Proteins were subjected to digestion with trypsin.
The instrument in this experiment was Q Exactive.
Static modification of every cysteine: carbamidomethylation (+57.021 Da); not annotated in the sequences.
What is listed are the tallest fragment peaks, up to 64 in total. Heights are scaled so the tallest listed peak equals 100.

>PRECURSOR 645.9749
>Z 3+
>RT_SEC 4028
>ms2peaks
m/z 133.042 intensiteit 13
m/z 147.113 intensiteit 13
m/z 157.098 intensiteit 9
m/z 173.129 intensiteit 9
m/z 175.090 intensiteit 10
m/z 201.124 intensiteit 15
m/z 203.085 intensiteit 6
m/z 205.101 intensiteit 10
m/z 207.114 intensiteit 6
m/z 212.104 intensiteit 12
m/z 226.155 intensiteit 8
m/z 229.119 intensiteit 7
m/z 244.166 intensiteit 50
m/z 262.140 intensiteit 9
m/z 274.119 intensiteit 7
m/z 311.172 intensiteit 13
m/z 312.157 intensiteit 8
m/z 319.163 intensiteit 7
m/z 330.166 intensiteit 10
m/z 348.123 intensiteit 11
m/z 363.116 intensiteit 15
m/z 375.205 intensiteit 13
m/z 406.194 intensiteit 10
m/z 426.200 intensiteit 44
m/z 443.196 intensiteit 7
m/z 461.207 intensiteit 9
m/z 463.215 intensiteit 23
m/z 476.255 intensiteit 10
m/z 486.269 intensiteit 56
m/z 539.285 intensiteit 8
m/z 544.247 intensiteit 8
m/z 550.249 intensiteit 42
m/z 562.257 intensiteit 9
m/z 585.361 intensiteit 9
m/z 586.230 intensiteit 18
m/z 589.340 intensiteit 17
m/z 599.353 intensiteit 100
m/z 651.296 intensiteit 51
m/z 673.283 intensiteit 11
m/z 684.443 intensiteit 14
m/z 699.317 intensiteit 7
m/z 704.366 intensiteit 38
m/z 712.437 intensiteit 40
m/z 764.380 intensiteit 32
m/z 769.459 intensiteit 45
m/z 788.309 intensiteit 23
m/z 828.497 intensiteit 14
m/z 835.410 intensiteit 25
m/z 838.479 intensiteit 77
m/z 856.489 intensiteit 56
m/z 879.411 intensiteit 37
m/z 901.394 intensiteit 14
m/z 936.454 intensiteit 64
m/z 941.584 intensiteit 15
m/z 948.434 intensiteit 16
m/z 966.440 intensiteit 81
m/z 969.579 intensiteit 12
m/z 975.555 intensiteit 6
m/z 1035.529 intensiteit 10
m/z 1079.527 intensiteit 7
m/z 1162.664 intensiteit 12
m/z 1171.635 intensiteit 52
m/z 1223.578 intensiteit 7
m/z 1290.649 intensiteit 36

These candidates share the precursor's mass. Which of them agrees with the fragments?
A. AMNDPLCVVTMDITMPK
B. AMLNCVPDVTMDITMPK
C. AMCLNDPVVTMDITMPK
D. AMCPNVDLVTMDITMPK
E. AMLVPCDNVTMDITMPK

Answer: D (AMCPNVDLVTMDITMPK). b and y ions matched to peaks: 11 for A, 11 for B, 12 for C, 14 for D and 11 for E.

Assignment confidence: 0.99
Assigned peaks:
- immonium C(cam), 133.042
- y1, 147.113
- a2, 175.090
- b2, 203.085
- y2-H2O, 226.155
- y2, 244.166
- int PNV, 311.172
- int DIT-H2O, 312.157
- int DIT, 330.166
- int TMD, 348.123
- b3, 363.116
- y3, 375.205
- int PNVD, 426.200
- int TMDI, 461.207
- y4, 476.255
- int PNVDL, 539.285
- y5, 589.340
- b6, 673.283
- y6, 704.366
- b7, 788.309
- y7, 835.410
- b8, 901.394
- y8, 936.454
- y9, 1035.529
Further peaks fit a co-eluting peptide: RLTDLIGSLSDLTSGSGDK (3+), giving y2 262.140, y3 319.163, y4 406.194, y5 463.215, b4 486.269, y6 550.249, b5 599.353, y7 651.296, b6 712.437, y8 764.380, b7 769.459, b8 856.489, y9 879.411, y10 966.440, b9 969.579, y11 1079.527, b11 1171.635, y13 1223.578